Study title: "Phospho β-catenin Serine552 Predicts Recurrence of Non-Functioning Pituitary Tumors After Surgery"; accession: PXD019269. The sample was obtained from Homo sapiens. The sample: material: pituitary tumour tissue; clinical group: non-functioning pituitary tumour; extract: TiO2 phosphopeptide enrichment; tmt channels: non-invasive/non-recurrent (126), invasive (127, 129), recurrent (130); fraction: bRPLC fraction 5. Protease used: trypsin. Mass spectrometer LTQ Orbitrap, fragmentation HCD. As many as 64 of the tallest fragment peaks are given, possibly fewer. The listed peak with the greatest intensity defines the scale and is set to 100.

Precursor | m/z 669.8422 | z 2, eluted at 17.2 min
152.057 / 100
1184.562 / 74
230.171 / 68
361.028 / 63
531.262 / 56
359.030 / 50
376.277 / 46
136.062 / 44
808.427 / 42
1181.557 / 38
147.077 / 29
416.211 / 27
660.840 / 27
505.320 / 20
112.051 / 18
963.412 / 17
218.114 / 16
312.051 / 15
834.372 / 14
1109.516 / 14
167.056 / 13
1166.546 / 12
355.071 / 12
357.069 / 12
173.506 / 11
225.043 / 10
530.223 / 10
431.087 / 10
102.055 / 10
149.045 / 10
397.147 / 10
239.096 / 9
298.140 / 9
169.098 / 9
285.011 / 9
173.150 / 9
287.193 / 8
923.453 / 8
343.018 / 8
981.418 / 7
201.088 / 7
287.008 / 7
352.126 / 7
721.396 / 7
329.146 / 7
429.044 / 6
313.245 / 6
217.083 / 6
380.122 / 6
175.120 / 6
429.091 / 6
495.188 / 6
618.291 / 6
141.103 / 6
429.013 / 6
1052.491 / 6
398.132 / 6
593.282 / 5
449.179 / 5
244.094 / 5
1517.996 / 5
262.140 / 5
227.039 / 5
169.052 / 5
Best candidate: [+229.1629]-GEDSSEEK[+229.1629]
Certainty: high
Elemental formula: C49[13C]8H93N11[15N]2O23; Monoisotopic mass: 1337.6716 Da; Precursor error: -1.3 ppm; Bonds covered: 6 of 7
Fragment annotation: 102.055 = E immonium, 230.171 = whole tag, 287.193 = b(1), 376.277 = y(1), 505.320 = y(2), 531.262 = b(3), 618.291 = b(4), 660.840 = p-H2O++, 721.396 = y(4), 808.427 = y(5), 834.372 = b(6), 923.453 = y(6), 963.412 = b(7), 1052.491 = y(7)